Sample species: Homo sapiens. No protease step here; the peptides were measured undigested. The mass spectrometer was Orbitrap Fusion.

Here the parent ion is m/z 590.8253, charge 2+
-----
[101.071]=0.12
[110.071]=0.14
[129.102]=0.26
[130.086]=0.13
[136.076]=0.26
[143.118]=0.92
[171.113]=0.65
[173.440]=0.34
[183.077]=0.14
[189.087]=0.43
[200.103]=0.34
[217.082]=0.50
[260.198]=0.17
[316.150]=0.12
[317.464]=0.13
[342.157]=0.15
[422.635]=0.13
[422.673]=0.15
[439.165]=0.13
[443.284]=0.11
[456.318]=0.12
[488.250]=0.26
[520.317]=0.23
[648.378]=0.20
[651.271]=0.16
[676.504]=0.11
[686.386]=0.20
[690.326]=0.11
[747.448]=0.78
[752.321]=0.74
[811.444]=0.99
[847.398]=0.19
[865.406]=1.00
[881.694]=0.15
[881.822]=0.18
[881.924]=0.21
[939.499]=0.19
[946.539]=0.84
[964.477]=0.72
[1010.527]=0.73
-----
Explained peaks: 260.20 y2 +IK; 520.32 y4 +M[+15.9949]I; 648.38 y5 +Q; 811.44 y6 +Y; 939.50 y7 +Q; 1010.53 y8 +A; 171.11 b2 +AV; 129.10 y1-H2O; 130.09 y1-NH3; 456.32 y4-CH4SO; 946.54 y8-CH4SO; 143.12 a2; 439.17 int. YQM[+15.9949]; 101.07 imm. Q; 136.08 imm. Y
Peptide: AVAQYQM[+15.9949]IIK - 0.99
Modified residues: oxidation on M7
Calculated monoisotopic mass: 1179.6322 Da
Mass error: +3.3 ppm
Cleavages seen: 6 of 9
Species: Homo sapiens
Order taken from the database: A1-V2, M7-I8, I9-K10